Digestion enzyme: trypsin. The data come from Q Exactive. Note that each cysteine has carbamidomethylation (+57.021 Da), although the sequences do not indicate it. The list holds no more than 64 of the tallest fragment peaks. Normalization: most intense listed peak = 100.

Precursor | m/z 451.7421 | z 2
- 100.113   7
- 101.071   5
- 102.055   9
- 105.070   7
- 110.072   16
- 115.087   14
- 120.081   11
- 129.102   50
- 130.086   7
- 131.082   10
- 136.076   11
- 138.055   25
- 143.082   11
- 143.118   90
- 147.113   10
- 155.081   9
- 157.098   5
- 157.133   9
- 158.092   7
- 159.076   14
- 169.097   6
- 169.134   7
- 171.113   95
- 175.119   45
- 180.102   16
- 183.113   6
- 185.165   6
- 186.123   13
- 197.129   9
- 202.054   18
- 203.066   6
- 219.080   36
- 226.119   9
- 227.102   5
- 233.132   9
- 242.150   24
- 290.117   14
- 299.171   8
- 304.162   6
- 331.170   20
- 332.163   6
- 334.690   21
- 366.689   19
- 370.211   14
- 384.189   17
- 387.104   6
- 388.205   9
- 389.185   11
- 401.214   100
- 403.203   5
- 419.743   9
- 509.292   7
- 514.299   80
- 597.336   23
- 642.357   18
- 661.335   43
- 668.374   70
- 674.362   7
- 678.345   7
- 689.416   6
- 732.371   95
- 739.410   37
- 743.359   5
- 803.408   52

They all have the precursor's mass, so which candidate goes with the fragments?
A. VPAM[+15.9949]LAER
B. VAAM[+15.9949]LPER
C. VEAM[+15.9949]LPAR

B - VAAM[+15.9949]LPER. Ion matches (b and y): 4 for A, 12 for B and 3 for C.

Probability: 99%
Annotated peaks:
ion	m/z
Imm-E	102.055
int(AA-CO)	115.087
int(AA)	143.082
a2	143.118
y1-NH3	158.092
b2	171.113
y1	175.119
int(AM[+15.9949])	219.080
int(PE)	227.102
b3	242.150
int(AAM[+15.9949])	290.117
y5-CH4SO 2+	299.171
y2	304.162
y5 2+	331.170
int(AM[+15.9949]L)	332.163
y6-CH4SO 2+	334.690
y6 2+	366.689
y3-NH3	384.189
b4	389.185
y3	401.214
int(AAM[+15.9949]L)	403.203
parent-CH4SO 2+	419.743
y4	514.299
y5-CH4SO	597.336
y5	661.335
y6-CH4SO	668.374
y6	732.371
y7-CH4SO	739.410
y7	803.408